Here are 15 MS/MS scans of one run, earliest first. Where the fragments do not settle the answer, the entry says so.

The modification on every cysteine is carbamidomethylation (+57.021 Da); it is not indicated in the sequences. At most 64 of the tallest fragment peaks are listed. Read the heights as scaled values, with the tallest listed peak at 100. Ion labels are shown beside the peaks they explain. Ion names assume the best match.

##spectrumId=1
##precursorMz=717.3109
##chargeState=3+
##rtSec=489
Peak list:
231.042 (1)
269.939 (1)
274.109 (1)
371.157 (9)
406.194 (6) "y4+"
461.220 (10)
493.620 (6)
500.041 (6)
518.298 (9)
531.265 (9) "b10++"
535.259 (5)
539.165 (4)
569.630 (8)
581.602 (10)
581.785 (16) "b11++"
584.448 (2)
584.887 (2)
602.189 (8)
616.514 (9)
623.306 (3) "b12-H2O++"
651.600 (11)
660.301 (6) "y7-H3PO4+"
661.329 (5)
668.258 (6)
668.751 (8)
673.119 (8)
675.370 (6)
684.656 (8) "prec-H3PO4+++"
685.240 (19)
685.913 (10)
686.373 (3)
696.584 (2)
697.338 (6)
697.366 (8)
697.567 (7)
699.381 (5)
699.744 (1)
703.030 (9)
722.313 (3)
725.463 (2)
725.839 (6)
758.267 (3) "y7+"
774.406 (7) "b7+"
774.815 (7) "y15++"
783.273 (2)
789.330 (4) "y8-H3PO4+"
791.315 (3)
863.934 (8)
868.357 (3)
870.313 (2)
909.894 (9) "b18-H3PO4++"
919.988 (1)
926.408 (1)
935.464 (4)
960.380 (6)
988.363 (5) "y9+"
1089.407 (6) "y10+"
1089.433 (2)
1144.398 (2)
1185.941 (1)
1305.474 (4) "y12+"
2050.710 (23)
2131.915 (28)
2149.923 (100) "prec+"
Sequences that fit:
* KKEESTAASETTEGS(+79.97)QGDSK 85%
Chemical formula: C81H137N24O42P; Mass error: +2.3 ppm

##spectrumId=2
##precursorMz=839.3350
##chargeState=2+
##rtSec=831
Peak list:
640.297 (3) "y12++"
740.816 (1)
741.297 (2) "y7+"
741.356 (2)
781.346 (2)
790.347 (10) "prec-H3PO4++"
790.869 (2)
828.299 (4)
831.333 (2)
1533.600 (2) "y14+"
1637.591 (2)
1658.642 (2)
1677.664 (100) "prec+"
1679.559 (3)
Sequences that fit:
* SGSS(+79.97)PGLRDGSGT(+79.97)PSR 20%
* SGSS(+79.97)PGLRDGSGTPS(+79.97)R 10%
* SGSS(+79.97)PGLRDGS(+79.97)GTPSR 10%
* SGS(+79.97)SPGLRDGSGT(+79.97)PSR 5%

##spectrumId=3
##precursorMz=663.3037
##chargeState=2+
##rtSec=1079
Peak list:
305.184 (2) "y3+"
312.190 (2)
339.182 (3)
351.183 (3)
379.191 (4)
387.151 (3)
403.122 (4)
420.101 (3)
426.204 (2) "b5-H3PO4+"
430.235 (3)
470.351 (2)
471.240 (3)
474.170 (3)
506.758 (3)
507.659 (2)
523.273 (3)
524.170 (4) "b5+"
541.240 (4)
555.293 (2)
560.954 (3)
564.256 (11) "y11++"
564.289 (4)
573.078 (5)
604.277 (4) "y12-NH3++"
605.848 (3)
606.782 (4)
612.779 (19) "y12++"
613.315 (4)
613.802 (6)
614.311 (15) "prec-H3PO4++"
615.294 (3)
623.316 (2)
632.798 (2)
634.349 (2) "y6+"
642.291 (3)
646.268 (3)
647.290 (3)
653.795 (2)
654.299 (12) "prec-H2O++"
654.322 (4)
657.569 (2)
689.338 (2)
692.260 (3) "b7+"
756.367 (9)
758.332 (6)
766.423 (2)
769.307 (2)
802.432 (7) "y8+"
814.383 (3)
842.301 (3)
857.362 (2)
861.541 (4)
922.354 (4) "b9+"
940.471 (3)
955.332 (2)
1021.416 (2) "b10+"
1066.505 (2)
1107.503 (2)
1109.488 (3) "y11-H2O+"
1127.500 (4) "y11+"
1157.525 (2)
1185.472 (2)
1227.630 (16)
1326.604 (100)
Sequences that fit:
* TPTGS(+79.97)PATEVSAK 95%
* TPT(+79.97)GSPATEVSAK 5%
Chemical formula: C52H89N14O24P; Mass error: +1.3 ppm

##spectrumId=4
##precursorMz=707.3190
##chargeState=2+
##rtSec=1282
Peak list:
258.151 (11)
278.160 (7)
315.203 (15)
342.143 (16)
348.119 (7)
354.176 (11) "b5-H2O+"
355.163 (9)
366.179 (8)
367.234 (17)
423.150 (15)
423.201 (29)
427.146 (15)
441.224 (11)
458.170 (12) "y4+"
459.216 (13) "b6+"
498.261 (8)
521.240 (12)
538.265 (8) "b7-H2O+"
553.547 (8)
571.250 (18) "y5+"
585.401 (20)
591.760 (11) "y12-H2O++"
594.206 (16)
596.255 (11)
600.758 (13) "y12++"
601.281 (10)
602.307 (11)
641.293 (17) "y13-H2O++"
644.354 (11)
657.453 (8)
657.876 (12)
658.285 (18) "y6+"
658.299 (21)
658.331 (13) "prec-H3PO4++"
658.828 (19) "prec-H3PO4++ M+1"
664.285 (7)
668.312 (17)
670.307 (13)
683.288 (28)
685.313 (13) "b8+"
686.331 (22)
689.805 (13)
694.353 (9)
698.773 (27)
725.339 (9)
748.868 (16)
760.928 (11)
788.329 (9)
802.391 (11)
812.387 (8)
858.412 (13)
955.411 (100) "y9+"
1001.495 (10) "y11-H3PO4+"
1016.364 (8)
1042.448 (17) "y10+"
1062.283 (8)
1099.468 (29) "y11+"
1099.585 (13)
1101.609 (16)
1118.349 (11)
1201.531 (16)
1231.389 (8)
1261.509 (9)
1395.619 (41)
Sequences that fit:
* GGVTGSPEASISGS(+79.97)K 65%
* GGVTGSPEASIS(+79.97)GSK 35%

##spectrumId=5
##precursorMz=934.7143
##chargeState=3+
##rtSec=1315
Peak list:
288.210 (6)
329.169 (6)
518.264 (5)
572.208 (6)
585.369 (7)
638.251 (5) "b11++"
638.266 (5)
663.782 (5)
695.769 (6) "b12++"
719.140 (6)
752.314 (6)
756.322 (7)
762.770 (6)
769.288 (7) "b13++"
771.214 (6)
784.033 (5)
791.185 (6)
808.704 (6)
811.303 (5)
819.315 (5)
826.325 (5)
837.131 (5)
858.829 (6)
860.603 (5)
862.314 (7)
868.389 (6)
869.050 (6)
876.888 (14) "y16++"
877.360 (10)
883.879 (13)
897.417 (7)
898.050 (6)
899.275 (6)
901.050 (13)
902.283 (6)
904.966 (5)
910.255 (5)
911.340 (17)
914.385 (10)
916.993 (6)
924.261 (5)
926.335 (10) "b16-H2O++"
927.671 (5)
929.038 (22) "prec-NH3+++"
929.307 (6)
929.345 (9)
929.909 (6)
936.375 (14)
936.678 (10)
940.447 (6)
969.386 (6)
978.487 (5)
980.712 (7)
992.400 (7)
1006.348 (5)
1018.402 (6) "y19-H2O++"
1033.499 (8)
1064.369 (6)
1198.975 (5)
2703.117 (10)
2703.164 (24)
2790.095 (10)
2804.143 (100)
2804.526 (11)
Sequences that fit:
* S(+79.97)PQRAEADDPQDM(+15.99)ACTPSGDSLETK 60%

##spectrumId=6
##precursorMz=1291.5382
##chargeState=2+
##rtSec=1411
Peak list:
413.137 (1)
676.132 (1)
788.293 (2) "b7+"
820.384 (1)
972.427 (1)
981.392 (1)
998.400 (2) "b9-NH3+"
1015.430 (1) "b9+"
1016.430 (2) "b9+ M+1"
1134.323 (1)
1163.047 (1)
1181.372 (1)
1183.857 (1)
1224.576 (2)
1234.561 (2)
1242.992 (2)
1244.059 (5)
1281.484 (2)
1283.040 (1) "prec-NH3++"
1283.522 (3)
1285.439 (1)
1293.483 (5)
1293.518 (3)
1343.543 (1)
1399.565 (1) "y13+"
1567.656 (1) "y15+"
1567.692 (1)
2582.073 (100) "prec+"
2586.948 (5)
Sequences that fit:
* QENCGAQQVPAGPGTST(+79.97)PPSS(+79.97)PVR 20%
* QENCGAQQVPAGPGTS(+79.97)TPPSS(+79.97)PVR 10%
* QENCGAQQVPAGPGTSTPPS(+79.97)S(+79.97)PVR 5%
* QENCGAQQVPAGPGT(+79.97)STPPSS(+79.97)PVR 5%

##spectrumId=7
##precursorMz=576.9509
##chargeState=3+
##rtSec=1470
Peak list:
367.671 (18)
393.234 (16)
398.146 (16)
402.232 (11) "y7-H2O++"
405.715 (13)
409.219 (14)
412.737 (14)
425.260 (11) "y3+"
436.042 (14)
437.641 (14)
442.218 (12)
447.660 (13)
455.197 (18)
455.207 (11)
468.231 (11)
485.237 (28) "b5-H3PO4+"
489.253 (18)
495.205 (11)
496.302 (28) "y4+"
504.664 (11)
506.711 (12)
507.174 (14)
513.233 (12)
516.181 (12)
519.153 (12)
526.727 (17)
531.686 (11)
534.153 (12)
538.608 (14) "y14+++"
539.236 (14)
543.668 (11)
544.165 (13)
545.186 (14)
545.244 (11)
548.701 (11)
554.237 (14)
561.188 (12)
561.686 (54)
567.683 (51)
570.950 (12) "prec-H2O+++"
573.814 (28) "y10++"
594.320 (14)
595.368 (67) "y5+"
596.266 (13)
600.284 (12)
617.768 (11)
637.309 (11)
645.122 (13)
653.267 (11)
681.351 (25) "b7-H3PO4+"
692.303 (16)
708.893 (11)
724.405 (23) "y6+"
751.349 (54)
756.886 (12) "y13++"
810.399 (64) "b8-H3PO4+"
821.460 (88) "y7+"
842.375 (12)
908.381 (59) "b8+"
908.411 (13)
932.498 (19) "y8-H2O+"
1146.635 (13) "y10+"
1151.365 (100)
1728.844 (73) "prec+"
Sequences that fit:
* DTGKT(+79.97)PVEPEVAIHR 90%
* DT(+79.97)GKTPVEPEVAIHR 5%
Chemical formula: C71H118N21O27P; Mass error: +3.8 ppm

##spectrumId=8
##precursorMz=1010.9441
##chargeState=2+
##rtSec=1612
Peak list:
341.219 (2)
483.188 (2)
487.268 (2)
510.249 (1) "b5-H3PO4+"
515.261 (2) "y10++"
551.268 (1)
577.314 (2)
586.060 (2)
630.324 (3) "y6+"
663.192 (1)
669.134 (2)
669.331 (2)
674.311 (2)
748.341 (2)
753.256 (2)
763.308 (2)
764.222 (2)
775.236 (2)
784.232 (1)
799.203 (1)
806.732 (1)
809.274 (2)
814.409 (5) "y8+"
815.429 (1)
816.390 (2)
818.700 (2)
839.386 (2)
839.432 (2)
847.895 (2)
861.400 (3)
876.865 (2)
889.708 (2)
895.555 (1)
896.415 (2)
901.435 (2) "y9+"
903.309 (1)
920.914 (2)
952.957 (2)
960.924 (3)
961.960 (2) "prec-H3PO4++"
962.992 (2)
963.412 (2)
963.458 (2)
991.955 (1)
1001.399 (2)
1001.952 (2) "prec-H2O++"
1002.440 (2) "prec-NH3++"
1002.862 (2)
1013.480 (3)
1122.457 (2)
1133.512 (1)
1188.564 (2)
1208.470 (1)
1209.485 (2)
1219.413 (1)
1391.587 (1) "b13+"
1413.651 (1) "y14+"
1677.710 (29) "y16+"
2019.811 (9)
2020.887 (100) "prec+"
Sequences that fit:
* TELPS(+79.97)PESAQSPSPSGDVR 65%
* TELPSPESAQS(+79.97)PSPSGDVR 15%
* TELPSPES(+79.97)AQSPSPSGDVR 10%

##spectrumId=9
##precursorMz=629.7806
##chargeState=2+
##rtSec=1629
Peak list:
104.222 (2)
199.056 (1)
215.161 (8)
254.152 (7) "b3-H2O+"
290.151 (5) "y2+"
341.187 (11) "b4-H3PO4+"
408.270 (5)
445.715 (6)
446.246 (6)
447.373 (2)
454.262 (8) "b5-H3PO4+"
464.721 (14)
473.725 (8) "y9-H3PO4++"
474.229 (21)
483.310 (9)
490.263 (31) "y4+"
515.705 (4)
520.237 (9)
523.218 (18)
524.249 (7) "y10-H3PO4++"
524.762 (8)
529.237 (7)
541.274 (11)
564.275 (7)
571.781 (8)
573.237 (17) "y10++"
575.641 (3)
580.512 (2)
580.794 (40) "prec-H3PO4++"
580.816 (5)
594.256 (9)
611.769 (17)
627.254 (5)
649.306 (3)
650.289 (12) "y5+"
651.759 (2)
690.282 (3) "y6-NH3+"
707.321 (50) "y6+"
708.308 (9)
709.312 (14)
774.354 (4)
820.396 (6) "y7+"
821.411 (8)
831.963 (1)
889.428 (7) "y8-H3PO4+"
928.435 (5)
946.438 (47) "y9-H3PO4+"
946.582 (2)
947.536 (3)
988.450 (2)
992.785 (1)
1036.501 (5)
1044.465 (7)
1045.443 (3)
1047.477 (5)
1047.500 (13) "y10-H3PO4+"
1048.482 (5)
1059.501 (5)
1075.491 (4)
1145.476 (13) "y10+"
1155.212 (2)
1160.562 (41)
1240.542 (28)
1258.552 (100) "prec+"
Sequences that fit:
* LTGS(+79.97)LGCSIDR 99%
Chemical formula: C47H84N15O21PS; Mass error: +3.3 ppm

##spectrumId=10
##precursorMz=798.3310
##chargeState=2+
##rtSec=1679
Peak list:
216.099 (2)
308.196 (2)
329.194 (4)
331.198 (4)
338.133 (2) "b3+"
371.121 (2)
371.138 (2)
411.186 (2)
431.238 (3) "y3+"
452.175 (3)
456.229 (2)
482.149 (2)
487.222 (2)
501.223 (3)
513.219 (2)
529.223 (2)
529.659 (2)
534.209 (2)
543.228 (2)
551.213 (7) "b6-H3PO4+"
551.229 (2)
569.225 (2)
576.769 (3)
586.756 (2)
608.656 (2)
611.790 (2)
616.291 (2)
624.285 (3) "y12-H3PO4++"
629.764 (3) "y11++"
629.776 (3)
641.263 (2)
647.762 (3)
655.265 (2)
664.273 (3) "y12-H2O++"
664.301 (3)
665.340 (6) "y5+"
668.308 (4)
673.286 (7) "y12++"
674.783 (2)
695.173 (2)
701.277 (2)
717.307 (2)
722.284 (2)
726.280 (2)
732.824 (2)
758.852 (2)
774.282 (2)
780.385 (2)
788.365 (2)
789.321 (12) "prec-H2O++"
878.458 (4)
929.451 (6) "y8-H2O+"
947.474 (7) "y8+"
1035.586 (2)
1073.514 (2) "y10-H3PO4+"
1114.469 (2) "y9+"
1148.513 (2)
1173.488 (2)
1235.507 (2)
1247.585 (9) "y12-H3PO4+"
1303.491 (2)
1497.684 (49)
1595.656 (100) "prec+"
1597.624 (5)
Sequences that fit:
* YSSSGS(+79.97)PANSFHFK 98%
Chemical formula: C68H95N18O25P; Mass error: +1.3 ppm

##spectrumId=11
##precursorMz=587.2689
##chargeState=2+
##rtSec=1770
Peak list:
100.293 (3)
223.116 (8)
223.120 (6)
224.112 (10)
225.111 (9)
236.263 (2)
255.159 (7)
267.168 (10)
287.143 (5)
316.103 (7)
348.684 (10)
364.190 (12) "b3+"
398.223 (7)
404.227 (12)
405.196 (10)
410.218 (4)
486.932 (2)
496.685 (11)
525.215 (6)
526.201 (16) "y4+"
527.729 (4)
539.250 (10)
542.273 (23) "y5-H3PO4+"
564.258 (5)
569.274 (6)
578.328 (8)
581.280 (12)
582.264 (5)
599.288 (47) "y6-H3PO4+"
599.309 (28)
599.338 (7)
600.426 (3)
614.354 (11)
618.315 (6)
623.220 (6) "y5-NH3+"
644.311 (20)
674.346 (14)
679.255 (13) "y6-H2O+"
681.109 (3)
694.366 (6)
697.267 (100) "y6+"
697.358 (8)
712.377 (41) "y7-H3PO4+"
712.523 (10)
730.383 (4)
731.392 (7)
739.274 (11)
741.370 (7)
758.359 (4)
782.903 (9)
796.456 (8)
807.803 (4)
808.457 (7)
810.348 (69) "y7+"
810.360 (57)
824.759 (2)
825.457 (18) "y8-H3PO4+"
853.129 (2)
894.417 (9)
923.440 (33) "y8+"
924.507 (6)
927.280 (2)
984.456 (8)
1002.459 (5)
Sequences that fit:
* SYLLGNSS(+79.97)PR 75%
* SYLLGNS(+79.97)SPR 25%

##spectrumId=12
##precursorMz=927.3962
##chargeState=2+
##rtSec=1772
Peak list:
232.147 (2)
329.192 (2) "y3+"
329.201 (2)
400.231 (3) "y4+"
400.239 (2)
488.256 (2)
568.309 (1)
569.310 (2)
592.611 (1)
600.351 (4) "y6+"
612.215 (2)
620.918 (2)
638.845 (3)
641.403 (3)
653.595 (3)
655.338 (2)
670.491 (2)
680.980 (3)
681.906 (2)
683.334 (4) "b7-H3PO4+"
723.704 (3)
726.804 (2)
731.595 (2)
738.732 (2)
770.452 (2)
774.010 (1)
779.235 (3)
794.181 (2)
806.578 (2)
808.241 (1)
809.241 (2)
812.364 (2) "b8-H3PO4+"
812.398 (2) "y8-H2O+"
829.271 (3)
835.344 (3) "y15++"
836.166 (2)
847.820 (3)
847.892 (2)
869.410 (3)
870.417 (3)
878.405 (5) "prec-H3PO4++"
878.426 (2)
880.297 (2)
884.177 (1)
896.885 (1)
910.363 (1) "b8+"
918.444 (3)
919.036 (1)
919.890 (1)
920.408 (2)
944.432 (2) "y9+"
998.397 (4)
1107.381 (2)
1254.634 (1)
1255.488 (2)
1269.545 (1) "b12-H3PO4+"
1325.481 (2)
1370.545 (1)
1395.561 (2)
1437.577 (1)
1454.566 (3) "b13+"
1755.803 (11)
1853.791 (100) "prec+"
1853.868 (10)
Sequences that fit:
* ALDSNS(+79.97)LENDDLSAPGR 65%
* ALDS(+79.97)NSLENDDLSAPGR 20%

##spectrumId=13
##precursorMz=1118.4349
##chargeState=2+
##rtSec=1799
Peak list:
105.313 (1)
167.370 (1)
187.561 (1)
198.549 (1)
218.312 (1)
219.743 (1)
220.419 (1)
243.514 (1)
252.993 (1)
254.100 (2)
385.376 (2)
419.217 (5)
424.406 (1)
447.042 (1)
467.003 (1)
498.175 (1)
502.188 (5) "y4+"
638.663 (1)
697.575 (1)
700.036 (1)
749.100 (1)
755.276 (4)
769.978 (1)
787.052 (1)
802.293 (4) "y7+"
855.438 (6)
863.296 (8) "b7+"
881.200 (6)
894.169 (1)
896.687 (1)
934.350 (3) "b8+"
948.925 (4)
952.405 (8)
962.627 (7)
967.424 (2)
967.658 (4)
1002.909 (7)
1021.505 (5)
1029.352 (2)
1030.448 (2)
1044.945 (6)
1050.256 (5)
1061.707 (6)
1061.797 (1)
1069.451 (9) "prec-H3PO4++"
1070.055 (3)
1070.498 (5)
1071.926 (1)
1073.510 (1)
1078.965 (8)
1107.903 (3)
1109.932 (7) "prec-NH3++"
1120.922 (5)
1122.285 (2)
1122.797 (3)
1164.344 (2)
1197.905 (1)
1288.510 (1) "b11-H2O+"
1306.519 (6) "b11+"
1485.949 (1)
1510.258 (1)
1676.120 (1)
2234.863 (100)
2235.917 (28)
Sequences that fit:
* EGQWDCSACLVQNEGSS(+79.97)TK 35%
* EGQWDCSACLVQNEGS(+79.97)STK 30%
* EGQWDCSACLVQNEGSST(+79.97)K 25%

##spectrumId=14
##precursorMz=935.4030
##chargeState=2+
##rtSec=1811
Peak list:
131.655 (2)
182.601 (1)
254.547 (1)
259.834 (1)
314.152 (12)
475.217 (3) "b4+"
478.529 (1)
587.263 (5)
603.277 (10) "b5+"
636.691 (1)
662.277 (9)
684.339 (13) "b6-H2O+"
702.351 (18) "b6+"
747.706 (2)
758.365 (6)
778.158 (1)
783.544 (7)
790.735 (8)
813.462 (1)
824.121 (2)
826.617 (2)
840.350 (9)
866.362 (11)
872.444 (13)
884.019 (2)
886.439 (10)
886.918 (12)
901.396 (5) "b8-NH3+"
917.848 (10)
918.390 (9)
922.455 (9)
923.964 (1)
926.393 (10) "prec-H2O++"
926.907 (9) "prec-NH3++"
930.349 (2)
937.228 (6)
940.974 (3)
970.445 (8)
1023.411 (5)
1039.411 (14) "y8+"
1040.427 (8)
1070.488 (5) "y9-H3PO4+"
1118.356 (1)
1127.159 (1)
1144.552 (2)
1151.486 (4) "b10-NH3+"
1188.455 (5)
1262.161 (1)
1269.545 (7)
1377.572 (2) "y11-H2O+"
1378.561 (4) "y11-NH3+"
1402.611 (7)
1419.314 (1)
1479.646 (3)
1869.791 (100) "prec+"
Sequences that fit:
* LTEMQVESSYYS(+79.97)PQK 70%
* LTEMQVESSYY(+79.97)SPQK 10%
* LTEMQVESSY(+79.97)YSPQK 5%

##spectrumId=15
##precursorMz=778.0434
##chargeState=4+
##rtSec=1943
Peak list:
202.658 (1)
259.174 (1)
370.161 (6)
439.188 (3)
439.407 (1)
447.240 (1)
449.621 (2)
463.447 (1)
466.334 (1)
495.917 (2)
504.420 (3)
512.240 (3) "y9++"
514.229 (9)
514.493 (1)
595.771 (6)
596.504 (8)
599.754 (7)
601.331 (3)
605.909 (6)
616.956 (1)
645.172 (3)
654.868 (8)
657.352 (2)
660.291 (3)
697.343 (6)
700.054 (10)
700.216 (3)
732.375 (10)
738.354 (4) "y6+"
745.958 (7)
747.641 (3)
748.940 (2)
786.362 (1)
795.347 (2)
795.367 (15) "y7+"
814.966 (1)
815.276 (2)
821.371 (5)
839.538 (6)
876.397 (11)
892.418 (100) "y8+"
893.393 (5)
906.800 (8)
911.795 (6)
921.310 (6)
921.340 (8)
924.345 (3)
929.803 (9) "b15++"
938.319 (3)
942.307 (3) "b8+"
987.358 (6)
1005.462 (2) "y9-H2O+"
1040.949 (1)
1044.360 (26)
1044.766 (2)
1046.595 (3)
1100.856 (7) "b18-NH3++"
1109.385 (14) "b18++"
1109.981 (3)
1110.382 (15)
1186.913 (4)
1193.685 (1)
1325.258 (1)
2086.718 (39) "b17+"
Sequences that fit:
* DHNSEDEDEDKY(+79.97)ADDIDMPGQNFDSK 60%

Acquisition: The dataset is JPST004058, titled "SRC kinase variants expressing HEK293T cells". Biological source: Homo sapiens. Sample details: strain: HEK293T; material: cell lysate; extract: TiO2 phosphopeptide enrichment. Digestion protease: trypsin.